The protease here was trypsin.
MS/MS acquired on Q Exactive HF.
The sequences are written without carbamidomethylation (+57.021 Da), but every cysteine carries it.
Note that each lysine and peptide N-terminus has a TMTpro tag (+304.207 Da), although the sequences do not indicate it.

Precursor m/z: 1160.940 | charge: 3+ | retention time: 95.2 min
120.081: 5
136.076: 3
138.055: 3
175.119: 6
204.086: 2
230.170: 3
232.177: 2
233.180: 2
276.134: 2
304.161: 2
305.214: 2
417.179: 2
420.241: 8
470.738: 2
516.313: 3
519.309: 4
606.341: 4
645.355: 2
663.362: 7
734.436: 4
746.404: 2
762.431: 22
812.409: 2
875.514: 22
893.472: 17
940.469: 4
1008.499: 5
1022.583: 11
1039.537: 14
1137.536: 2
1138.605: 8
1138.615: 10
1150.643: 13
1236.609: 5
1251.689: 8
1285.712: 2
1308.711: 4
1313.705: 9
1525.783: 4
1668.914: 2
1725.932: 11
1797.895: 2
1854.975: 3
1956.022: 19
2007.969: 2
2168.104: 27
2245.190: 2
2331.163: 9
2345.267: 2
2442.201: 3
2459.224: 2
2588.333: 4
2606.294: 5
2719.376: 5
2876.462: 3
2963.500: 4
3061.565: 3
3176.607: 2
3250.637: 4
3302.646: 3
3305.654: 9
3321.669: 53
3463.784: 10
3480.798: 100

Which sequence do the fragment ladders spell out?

A neutral mass of 3479.798 Da follows from the precursor at m/z 1160.940 with charge 3+.

From a start of water plus a proton (19.018), the y ions read from the C-terminal end:
y1 175.119: +156.101 = R
y2 304.161: +129.042 = E
y4 516.313: +212.152 = perhaps L/I + V (order unknown)
y5 645.355: +129.042 = E
y6 746.404: +101.049 = T
y7 893.472: +147.068 = F
y8 1008.499: +115.027 = D
y9 1137.536: +129.037 = E
y10 1236.609: +99.073 = V
y11 1668.914: +432.305 = K(+304.21)
y12 1725.932: +57.018 = G
y13 1854.975: +129.043 = E
y14 1956.022: +101.047 = T
y16 2168.104: +212.082 = perhaps D + P (order unknown)
y17 2331.163: +163.059 = Y
y18 2459.224: +128.061 = Q
y19 2606.294: +147.070 = F
y20 2719.376: +113.082 = L/I
y(n) 3061.565: +342.189 = perhaps R + W (order unknown)
Final y -> MH+: 419.24 = D with the terminal +304.21

b series (read from the N-terminus; start 1.007, a proton):
b1 420.241: +419.234 = D with the terminal +304.21
b2 519.309: +99.068 = V
b3 606.341: +87.032 = S
b4 663.362: +57.021 = G
b5 762.431: +99.069 = V
b6 875.514: +113.083 = L/I
b7 1022.583: +147.069 = F
b8 1150.643: +128.060 = Q
b9 1313.705: +163.062 = Y
b11 1525.783: +212.078 = perhaps D + P (order unknown)
b(n) 2245.190: +719.407 = residues left unassigned
b(n) 2588.333: +343.143 = residues left unassigned

Reading, N- to C-terminus: DVSGVLFQY[gap 212.078]TEGKVEDFTE[gap 212.152]ER (unresolved stretches are given as masses). I and L are not distinguished.

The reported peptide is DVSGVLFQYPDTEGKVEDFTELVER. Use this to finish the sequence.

Gap 212.078 -> PD (212.080)
Gap 212.152 -> LV (212.152)
Its calculated mass is 3479.796 Da, and the precursor gives 3479.798.

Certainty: 99%
Interpreted peaks: 120.081 -> imm F, 136.076 -> imm Y, 175.119 -> y1, 276.134 -> int FQ, 304.161 -> y2, 305.214 -> whole tag, 420.241 -> b1, 516.313 -> y4, 519.309 -> b2, 606.341 -> b3, 645.355 -> y5, 663.362 -> b4, 734.436 -> a5, 746.404 -> y6, 762.431 -> b5, 875.514 -> b6, 893.472 -> y7, 1008.499 -> y8, 1022.583 -> b7, 1137.536 -> y9, 1150.643 -> b8, 1236.609 -> y10, 1285.712 -> a9, 1313.705 -> b9, 1525.783 -> b11, 1668.914 -> y11, 1725.932 -> y12, 1854.975 -> y13, 1956.022 -> y14, 2168.104 -> y16, 2245.190 -> b15, 2331.163 -> y17, 2442.201 -> y18-NH3, 2459.224 -> y18, 2588.333 -> b18, 2606.294 -> y19, 2719.376 -> y20, 3061.565 -> y24, 3480.798 -> precursor